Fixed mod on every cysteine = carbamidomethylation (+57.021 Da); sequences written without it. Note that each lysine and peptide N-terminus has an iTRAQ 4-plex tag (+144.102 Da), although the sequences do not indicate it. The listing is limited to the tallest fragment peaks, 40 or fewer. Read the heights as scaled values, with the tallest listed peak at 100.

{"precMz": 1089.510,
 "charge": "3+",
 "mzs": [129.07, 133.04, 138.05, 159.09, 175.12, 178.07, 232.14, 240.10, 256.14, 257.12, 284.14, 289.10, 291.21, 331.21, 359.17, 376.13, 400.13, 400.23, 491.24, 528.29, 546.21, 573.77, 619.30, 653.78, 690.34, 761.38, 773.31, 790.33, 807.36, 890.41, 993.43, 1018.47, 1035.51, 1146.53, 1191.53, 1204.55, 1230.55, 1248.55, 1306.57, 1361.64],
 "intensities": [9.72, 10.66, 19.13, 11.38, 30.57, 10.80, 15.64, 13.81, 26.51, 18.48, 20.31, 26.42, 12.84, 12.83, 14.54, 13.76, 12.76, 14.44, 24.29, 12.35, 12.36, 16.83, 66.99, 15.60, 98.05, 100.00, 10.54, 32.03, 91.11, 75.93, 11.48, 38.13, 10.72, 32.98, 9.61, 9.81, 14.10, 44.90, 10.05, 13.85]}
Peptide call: SVCQAAEQQCQSSLALLGTPWPFNCNR (confident, 99%)
PTMs: only the fixed ones; Monoisotopic mass: 3265.5189 Da; Matched intensity: 84%; From protein: Membrane frizzled-related protein (Mfrp, Q8K480); Location: 545-571; Taxon: Mus musculus; Stretches of unproven order: Q11-L16, T19-P20, P22-N26
Fragment ions:
175.12 y1
807.36 y6
993.43 y7
1191.53 y9
1248.55 y10
1361.64 y11
232.14 b1
331.21 b2
491.24 b3
619.30 b4
690.34 b5
761.38 b6
890.41 b7
1018.47 b8
1146.53 b9
1306.57 b10
546.21 y4-NH3
790.33 y6-NH3
1230.55 y10-H2O
256.14 internal PW-CO
257.12 internal QQ
284.14 internal PW
289.10 internal CQ
359.17 internal PFN
376.13 internal CQS
133.04 Imm-C(cam)
159.09 Imm-W

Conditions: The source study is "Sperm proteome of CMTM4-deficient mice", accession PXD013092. organism=Mus musculus. Recorded for this sample: material: sperm; itraq mix: Cmtm4 knockout and wild type. The protease here was trypsin. Note that the instrument was Q Exactive.